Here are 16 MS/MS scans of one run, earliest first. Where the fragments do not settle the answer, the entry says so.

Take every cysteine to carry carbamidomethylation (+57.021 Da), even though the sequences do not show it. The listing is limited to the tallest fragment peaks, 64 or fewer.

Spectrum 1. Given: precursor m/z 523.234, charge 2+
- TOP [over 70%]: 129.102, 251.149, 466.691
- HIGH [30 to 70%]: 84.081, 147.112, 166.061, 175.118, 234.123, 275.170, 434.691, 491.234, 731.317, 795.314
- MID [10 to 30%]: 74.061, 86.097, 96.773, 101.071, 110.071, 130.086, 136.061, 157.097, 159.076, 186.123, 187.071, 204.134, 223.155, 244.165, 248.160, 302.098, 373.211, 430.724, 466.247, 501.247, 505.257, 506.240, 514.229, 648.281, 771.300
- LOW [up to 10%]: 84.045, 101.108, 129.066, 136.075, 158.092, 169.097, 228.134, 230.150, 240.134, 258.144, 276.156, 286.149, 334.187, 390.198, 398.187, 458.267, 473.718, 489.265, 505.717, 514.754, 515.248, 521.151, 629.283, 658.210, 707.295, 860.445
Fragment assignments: y1 147.11; y2 204.13; y3 275.17; y4 390.20; y6 648.28; y7 795.31; y8²⁺ 466.69; b2 251.15; b3 398.19; b6 771.30; y1-H2O 129.10; y1-NH3 130.09; y2-H2O 186.12; y3-NH3 258.14; y7-CH4SO 731.32; y8-CH4SO²⁺ 434.69; b3-CH4SO 334.19; b6-CH4SO 707.30; a2 223.16; precursor-CH4SO²⁺ 491.23; precursor-H2O²⁺ 514.23; int. M(+15.99)EED 521.15; E-H2O immonium 84.05; K-NH3 immonium 84.08; L/I immonium 86.10; K immonium 101.11; H immonium 110.07
Ranking: {"LHM(+15.99)EEDAGK": 0.99}

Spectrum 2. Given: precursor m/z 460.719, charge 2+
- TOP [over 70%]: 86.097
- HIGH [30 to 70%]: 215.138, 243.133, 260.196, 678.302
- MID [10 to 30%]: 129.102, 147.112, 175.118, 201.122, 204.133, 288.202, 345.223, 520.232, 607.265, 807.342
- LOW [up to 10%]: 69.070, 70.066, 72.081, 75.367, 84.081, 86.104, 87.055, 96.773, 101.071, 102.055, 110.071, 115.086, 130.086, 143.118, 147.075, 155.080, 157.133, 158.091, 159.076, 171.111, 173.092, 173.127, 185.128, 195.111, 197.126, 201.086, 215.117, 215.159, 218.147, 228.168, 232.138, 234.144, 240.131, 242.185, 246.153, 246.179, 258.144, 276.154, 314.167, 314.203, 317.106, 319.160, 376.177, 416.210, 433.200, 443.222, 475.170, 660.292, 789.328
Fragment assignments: y1 147.11; y2 204.13; y3 319.16; y4 376.18; y5 433.20; y6 520.23; y7 607.27; y8 678.30; y9 807.34; b2 243.13; b3 314.17; y1-H2O 129.10; y1-NH3 130.09; y8-H2O 660.29; y9-H2O 789.33; a2 215.14; int. AS 159.08; int. EA-CO 173.09; int. EA 201.09; int. SGGD 317.11; K-NH3 immonium 84.08; L/I immonium 86.10; E immonium 102.06
Ranking: {"IEASSGGDGK": 0.99}

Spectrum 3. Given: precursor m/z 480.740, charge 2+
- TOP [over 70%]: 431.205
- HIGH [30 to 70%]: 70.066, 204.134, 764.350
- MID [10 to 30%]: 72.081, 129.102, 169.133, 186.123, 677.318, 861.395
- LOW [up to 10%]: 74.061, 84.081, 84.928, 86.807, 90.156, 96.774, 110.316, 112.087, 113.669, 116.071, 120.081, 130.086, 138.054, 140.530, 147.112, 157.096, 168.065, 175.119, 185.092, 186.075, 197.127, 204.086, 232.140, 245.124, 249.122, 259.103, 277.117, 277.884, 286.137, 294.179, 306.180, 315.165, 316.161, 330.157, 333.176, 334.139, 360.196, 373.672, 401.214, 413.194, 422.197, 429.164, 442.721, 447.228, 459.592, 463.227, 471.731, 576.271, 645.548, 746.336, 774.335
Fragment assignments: y1 175.12; y2 232.14; y3 360.20; y4 447.23; y5 576.27; y6 677.32; y7 764.35; y8 861.40; y8²⁺ 431.21; b2 197.13; y6-H2O²⁺ 330.16; y7-H2O 746.34; y7-H2O²⁺ 373.67; y8-H2O²⁺ 422.20; a2 169.13; precursor-H2O²⁺ 471.73; int. PS-CO 157.10; int. PS 185.09; int. PST 286.14; P immonium 70.07; V immonium 72.08; T immonium 74.06; R-NH3 immonium 112.09
Ranking: {"VPSTESQGR": 0.99}

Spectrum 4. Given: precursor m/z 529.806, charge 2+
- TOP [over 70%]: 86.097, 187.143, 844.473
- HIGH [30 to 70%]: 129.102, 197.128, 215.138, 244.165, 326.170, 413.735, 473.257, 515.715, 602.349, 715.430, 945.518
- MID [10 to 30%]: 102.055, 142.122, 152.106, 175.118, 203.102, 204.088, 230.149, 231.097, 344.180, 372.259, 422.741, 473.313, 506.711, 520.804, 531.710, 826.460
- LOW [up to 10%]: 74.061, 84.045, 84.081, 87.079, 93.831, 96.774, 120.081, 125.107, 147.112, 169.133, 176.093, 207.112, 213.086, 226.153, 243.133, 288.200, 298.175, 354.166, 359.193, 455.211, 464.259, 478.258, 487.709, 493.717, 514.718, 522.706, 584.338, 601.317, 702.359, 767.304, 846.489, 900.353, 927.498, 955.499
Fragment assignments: y1 147.11; y2 244.17; y3 372.26; y5 602.35; y6 715.43; y7 844.47; y7²⁺ 422.74; y8 945.52; b2 215.14; b3 344.18; y1-H2O 129.10; y2-H2O 226.15; y5-H2O 584.34; y7-H2O 826.46; y7-H2O²⁺ 413.74; y8-H2O²⁺ 464.26; b2-H2O 197.13; b3-H2O 326.17; a2 187.14; precursor-H2O²⁺ 520.80; int. TE-CO 203.10; int. TE-H2O 213.09; int. TK 230.15; int. TE 231.10; int. EL 243.13; int. ETK 359.19; T immonium 74.06; E-H2O immonium 84.05; K-NH3 immonium 84.08; L/I immonium 86.10; E immonium 102.06
Ranking: {"LTELETKPK": 0.99}

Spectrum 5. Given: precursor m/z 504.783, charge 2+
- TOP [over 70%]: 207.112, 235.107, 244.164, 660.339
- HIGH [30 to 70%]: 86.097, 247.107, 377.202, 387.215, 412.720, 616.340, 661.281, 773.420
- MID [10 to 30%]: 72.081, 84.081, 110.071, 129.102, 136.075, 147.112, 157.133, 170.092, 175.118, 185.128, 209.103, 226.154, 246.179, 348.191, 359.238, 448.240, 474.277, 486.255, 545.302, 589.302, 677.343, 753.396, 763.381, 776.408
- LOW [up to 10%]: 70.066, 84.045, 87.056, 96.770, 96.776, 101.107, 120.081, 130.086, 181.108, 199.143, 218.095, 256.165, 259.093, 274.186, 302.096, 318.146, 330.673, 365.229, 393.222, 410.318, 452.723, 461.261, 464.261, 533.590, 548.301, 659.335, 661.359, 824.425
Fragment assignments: y1 175.12; y3 359.24; y5 545.30; y6 616.34; y7 753.40; y7²⁺ 377.20; y8²⁺ 412.72; y9²⁺ 448.24; b2 185.13; b3 256.17; b4 393.22; b5 464.26; a2 157.13; a4 365.23; L/I immonium 86.10; H immonium 110.07
Ranking: {"IAAHAADIAR": 0.99}
Further peaks fit a co-eluting peptide: SFIADGNKR, 2+, precursor 504.27. Ions: b2 235.11; b3 348.19; y4 474.28; y5 589.30; y6 660.34; y7 773.42

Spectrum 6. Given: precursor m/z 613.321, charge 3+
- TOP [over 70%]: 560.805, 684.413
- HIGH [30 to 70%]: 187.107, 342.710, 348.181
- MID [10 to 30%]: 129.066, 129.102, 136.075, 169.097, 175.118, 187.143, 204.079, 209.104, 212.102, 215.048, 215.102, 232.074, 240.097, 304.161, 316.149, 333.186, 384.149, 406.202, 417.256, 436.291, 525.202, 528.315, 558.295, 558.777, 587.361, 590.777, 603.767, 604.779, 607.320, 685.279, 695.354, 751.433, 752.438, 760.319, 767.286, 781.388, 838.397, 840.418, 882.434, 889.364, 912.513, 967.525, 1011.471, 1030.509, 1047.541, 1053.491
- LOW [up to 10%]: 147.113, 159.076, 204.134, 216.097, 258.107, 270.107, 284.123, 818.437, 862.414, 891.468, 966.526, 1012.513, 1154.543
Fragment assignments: y1 175.12; y4 417.26; y6 587.36; y7 684.41; y7²⁺ 342.71; b2 159.08; b9 838.40; b11 1053.49; b12 1154.54; b3-H2O 212.10; precursor-H2O³⁺ 607.32
Ranking: {"ASATAHIGETNTPGLGGKR": 0.90}

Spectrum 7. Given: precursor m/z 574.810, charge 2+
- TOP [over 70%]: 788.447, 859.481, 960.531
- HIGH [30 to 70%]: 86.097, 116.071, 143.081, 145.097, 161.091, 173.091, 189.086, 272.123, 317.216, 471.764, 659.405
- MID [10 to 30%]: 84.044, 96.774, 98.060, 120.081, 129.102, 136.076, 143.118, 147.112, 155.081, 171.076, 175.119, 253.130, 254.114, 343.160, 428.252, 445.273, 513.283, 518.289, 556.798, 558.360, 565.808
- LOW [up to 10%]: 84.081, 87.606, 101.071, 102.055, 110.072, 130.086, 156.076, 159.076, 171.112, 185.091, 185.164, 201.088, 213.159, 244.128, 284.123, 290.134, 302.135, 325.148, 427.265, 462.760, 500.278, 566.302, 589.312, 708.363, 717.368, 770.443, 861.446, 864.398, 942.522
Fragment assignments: y1 147.11; y3 317.22; y4 445.27; y5 558.36; y6 659.41; y7 788.45; y8 859.48; y9 960.53; b2 189.09; b3 290.13; y1-H2O 129.10; y1-NH3 130.09; y4-H2O 427.27; y4-NH3 428.25; y7-H2O 770.44; y9-H2O 942.52; y9-H2O²⁺ 471.76; b2-H2O 171.08; b3-H2O 272.12; b4-H2O 343.16; a2 161.09; precursor-H2O²⁺ 565.81; int. GL-CO 143.12; int. TA-CO 145.10; int. TA-H2O 155.08; int. GL 171.11; int. TA 173.09; int. AE 201.09; int. TAE-H2O 284.12; int. TAE 302.14; E-H2O immonium 84.04; K-NH3 immonium 84.08; L/I immonium 86.10; Q immonium 101.07; E immonium 102.06
Ranking: {"STTAETIQGLK": 0.99}

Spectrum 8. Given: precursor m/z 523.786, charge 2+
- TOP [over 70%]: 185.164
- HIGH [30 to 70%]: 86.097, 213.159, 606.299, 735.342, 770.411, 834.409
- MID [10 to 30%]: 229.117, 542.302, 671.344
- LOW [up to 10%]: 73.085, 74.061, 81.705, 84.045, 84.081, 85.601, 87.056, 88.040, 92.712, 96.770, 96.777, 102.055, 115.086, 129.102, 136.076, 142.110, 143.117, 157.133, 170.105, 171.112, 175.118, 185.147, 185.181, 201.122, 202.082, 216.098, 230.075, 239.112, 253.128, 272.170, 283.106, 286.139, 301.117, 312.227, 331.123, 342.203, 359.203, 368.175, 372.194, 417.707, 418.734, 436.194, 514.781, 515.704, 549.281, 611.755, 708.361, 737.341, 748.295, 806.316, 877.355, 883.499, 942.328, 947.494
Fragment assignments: y1 175.12; y3 436.19; y4 549.28; y5 606.30; y6 735.34; y6²⁺ 368.18; y7 834.41; y7²⁺ 417.71; y8 947.49; b2 213.16; b3 312.23; y3-CH4SO 372.19; y5-CH4SO 542.30; y6-CH4SO 671.34; y7-CH4SO 770.41; y8-CH4SO 883.50; a2 185.16; precursor-H2O²⁺ 514.78; int. GL-CO 143.12; int. GL 171.11; int. VE-CO 201.12; int. VE 229.12; int. VEG 286.14; int. IVE 342.20; E-H2O immonium 84.05; L/I immonium 86.10; N immonium 87.06; E immonium 102.06
Ranking: {"VIVEGLNM(+15.99)R": 0.99}

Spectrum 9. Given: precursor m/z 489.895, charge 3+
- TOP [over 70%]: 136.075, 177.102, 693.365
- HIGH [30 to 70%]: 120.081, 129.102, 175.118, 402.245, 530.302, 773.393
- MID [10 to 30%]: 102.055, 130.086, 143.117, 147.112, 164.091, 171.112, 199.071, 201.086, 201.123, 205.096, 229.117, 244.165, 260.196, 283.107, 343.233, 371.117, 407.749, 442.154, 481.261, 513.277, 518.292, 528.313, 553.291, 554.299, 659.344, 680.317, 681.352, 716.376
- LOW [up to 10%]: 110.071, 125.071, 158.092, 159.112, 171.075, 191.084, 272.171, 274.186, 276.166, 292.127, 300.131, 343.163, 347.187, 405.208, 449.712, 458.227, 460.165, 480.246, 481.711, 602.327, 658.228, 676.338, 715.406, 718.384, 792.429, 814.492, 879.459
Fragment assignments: y1 175.12; y2 274.19; y3 402.25; y4 530.30; y5 693.37; y5²⁺ 347.19; y6 792.43; y7 879.46; b5 460.17; y1-NH3 158.09; y4-NH3 513.28; y5-NH3 676.34; b2-H2O 199.07; b4-H2O 371.12; b5-H2O 442.15; b7-H2O 658.23; a1 102.06; Y immonium 136.08
Ranking: {"ESGDAESVYQQVR": 0.99}
Further peaks fit a co-eluting peptide: GFGGMANPVK, 2+, precursor 489.25. Ions: y1 147.11; b2 205.10; y3 343.23; y5 528.31; y7 716.38; y8 773.39

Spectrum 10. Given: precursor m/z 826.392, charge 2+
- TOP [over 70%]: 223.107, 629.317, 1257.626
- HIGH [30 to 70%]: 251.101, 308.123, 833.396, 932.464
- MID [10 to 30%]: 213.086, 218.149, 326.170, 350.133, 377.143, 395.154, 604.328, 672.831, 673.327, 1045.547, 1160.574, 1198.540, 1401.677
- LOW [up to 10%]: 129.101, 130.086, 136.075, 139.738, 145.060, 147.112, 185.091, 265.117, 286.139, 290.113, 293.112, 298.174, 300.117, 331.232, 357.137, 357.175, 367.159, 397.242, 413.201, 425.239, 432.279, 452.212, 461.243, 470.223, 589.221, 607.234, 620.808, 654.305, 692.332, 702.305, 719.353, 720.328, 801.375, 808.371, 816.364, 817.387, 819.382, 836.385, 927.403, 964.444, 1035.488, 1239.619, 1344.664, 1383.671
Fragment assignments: y1 147.11; y2 218.15; y3 331.23; y4 432.28; y6 604.33; y7 719.35; y8 833.40; y9 932.46; y10 1045.55; y11 1160.57; y12 1257.63; y12²⁺ 629.32; y13 1344.66; y13²⁺ 672.83; y14 1401.68; b2 251.10; b3 308.12; b4 395.15; b6 607.23; b8 819.38; y1-H2O 129.10; y1-NH3 130.09; y8-NH3 816.36; y12-H2O 1239.62; y12-NH3²⁺ 620.81; y14-H2O 1383.67; y14-H2O²⁺ 692.33; b3-H2O 290.11; b4-H2O 377.14; b6-H2O 589.22; b7-H2O 702.31; b8-H2O 801.38; a2 223.11; a4 367.16; precursor-H2O²⁺ 817.39; int. GS 145.06; int. SP 185.09; int. PD 213.09; int. SPD 300.12; int. PDI 326.17; int. GSPD 357.14; int. SPDI 413.20; int. PDIV 425.24; int. PDIVND 654.31; Y immonium 136.08; y13²⁺ 13C 673.33
Ranking: {"SYGSPDIVNDGDTIAK": 0.99}

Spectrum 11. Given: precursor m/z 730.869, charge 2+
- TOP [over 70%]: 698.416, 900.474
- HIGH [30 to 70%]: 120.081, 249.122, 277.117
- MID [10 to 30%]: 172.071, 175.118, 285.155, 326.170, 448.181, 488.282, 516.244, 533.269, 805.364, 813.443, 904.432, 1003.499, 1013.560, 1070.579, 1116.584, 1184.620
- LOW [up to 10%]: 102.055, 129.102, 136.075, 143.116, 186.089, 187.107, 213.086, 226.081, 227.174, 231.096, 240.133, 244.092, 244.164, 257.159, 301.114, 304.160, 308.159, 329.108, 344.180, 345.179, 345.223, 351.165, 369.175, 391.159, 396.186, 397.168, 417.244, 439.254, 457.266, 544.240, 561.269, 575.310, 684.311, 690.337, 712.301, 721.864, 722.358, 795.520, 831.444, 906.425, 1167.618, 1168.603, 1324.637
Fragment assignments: y1 175.12; y2 304.16; y3 417.24; y4 488.28; y6 698.42; y7 813.44; y8 900.47; y9 1013.56; y10 1070.58; y11 1184.62; b2 277.12; b3 391.16; b4 448.18; b5 561.27; b5-NH3 544.24; a2 249.12; a5 533.27; precursor-H2O²⁺ 721.86; precursor-NH3²⁺ 722.36; int. NG 172.07; int. DP 213.09; int. EN-H2O 226.08; int. EN 244.09; int. NGI 285.16; int. ENG 301.11; int. DPI 326.17; E immonium 102.06; F immonium 120.08
Ranking: {"FENGISDPIALER": 0.99}
Further peaks fit a co-eluting peptide: ETILVVDDEASIR, 2+, precursor 730.38. Ions: b2 231.10; b3 344.18; b4 457.27; y5 575.31; y6 690.34; y7 805.36; y8 904.43; y9 1003.50; y10 1116.58

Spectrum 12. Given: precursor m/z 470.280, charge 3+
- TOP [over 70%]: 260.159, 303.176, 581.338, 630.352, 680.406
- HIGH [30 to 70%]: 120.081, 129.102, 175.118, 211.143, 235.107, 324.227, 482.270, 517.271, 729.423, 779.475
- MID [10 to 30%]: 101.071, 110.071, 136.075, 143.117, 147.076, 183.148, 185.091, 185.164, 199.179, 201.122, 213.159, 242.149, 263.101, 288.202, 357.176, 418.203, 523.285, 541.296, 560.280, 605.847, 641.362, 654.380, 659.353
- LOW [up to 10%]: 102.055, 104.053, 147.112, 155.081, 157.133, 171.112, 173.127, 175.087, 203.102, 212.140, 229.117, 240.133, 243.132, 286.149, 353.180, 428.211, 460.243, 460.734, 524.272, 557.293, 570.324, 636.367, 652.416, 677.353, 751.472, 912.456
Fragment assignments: y1 175.12; y2 303.18; y3 418.20; y4 517.27; y5 630.35; y6 729.42; y10²⁺ 570.32; b4 482.27; b5 581.34; b6 680.41; b7 779.48; y2-NH3 286.15; a6 652.42; int. IP-CO 183.15; int. VL-CO 185.16; int. IP 211.14; int. VL 213.16; Q immonium 101.07
Ranking: {"RIPDVVVLVDQR": 0.70, "RLPDVVVLVDQR": 0.30}

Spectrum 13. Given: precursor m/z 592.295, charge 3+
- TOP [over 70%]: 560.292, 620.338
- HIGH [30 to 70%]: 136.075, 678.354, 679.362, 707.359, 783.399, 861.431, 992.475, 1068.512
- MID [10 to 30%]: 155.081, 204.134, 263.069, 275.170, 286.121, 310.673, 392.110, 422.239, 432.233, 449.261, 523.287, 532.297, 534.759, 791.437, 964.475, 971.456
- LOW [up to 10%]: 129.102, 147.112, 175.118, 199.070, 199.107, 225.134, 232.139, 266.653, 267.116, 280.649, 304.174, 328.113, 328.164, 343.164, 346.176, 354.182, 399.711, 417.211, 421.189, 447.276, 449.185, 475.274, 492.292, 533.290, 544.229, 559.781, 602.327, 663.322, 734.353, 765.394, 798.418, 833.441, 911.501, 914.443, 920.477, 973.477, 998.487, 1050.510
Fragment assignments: y1 147.11; y2 204.13; y3 275.17; y4 422.24; y5 523.29; y6 620.34; y6²⁺ 310.67; y7 783.40; y8 914.44; y9 971.46; y10 1068.51; y10²⁺ 534.76; b2 304.17; b3 432.23; b4 560.29; b4²⁺ 280.65; b5 707.36; b5²⁺ 354.18; b7 861.43; b8 992.48; y1-H2O 129.10; y6-H2O 602.33; y7-H2O 765.39; y10-H2O 1050.51; y12-H2O²⁺ 663.32; a4 532.30; a5 679.36; a7 833.44; a8 964.48; int. PG 155.08; int. PT 199.11; int. PGM 286.12; int. PTF-H2O 328.16; int. PTF 346.18; int. PTFA 417.21; int. PGMY 449.19; Y immonium 136.08
Ranking: {"RFQQFPGMYPTFAGK": 0.99}

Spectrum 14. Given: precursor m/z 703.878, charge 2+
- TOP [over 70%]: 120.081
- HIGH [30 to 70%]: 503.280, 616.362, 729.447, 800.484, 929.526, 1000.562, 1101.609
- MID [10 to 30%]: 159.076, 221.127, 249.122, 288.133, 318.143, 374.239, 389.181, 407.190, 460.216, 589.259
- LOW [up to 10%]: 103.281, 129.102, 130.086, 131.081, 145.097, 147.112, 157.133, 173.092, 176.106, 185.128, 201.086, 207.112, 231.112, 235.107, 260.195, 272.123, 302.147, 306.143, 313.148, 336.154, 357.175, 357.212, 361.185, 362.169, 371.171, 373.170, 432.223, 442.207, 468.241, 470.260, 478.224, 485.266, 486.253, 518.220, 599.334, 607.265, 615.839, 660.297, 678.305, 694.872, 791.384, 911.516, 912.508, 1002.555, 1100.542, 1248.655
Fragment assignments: y1 147.11; y2 260.20; y3 374.24; y4 503.28; y5 616.36; y6 729.45; y7 800.48; y8 929.53; y9 1000.56; y10 1101.61; b2 159.08; b3 306.14; b4 407.19; b5 478.22; b6 607.27; b7 678.31; b8 791.38; y1-H2O 129.10; y1-NH3 130.09; y3-NH3 357.21; y4-H2O 485.27; y4-NH3 486.25; y5-NH3 599.33; y8-H2O 911.52; y11-H2O²⁺ 615.84; b3-H2O 288.13; b4-H2O 389.18; b5-H2O 460.22; b6-H2O 589.26; b7-H2O 660.30; a2 131.08; precursor-H2O²⁺ 694.87; int. TA-CO 145.10; int. AL-CO 157.13; int. TA 173.09; int. AL 185.13; int. AE 201.09; int. SF-CO 207.11; int. FT-CO 221.13; int. FT-H2O 231.11; int. SF 235.11; int. FT 249.12; int. AEA 272.12; int. SFT-H2O 318.14; int. SFT 336.15; int. LEN 357.18; int. TAEA 373.17; int. LLEN 470.26; F immonium 120.08
Ranking: {"ASFTAEALLENLK": 0.99}

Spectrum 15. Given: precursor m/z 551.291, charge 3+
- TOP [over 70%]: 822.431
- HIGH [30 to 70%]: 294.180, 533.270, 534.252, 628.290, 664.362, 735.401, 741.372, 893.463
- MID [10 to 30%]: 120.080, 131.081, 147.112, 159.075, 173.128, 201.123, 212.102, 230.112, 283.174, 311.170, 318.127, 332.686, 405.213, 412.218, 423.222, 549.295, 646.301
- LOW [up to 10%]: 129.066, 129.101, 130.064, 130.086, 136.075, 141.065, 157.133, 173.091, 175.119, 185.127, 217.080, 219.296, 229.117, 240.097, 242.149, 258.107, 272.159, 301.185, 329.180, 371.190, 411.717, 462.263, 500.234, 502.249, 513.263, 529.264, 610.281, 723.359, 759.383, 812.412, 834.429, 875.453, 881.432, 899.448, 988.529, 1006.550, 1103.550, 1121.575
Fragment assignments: y1 147.11; y2 294.18; y3 423.22; y5 664.36; y5²⁺ 332.69; y6 735.40; y7 822.43; y7²⁺ 411.72; y8 893.46; y9 1006.55; y10 1121.58; b2 129.07; b3 230.11; b4 329.18; b7 646.30; b8 759.38; y1-H2O 129.10; y1-NH3 130.09; y3-H2O 405.21; y4-H2O 533.27; y4-NH3 534.25; y8-H2O 875.45; b3-H2O 212.10; b4-H2O 311.17; b5-H2O 412.22; b6-H2O 513.26; b7-H2O 628.29; b8-H2O 741.37; b9-H2O 812.41; b10-H2O 899.45; a4 301.19; int. GT-CO 131.08; int. GT-H2O 141.07; int. LA-CO 157.13; int. GT 159.08; int. TV-CO 173.13; int. LA 185.13; int. TV 201.12; int. TD 217.08; int. DL 229.12; int. QE-H2O 240.10; int. IQ 242.15; int. QE 258.11; int. LAS 272.16; int. TTD 318.13; int. IQE 371.19; F immonium 120.08
Ranking: {"AGTVTTDLASAIQEFK": 0.90}

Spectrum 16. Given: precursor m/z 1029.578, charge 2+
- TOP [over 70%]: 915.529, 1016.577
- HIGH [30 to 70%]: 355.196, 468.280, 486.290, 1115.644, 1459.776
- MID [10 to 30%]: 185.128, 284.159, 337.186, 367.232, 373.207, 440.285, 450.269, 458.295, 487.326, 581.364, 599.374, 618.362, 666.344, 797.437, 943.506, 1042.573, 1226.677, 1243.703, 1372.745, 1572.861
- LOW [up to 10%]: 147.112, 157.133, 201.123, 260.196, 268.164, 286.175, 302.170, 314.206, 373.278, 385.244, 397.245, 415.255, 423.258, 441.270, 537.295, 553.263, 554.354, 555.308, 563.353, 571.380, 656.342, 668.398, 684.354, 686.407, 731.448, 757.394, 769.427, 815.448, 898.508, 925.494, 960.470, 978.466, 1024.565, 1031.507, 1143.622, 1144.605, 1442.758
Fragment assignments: y1 147.11; y2 260.20; y3 373.28; y4 487.33; y5 618.36; y6 731.45; y8 915.53; y9 1016.58; y10 1115.64; y11 1243.70; y12 1372.75; y13 1459.78; y14 1572.86; b2 185.13; b3 286.18; b4 373.21; b5 486.29; b6 599.37; b7 686.41; b8 815.45; b9 943.51; b10 1042.57; b11 1143.62; y8-NH3 898.51; y11-NH3 1226.68; y13-NH3 1442.76; b3-H2O 268.16; b4-H2O 355.20; b5-H2O 468.28; b6-H2O 581.36; b7-H2O 668.40; b8-H2O 797.44; b9-H2O 925.49; b10-H2O 1024.57; a2 157.13; a5 458.30; a6 571.38; int. SL 201.12; int. LTS-H2O 284.16; int. LTS 302.17; int. SLL 314.21; int. LTSL 415.26; int. PSLMNL 656.34
Ranking: {"ALTSLLSEQVTPSLMNLLK": 0.99}

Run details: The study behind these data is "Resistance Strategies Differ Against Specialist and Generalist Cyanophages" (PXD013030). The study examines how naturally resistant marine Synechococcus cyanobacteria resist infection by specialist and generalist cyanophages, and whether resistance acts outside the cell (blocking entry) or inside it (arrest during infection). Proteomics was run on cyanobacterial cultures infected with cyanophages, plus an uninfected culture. Sample details: organism: Synechococcus; treatment: cyanophage infection. Enzyme used for proteolysis: trypsin. MS instrument: Q Exactive | fragmentation: HCD.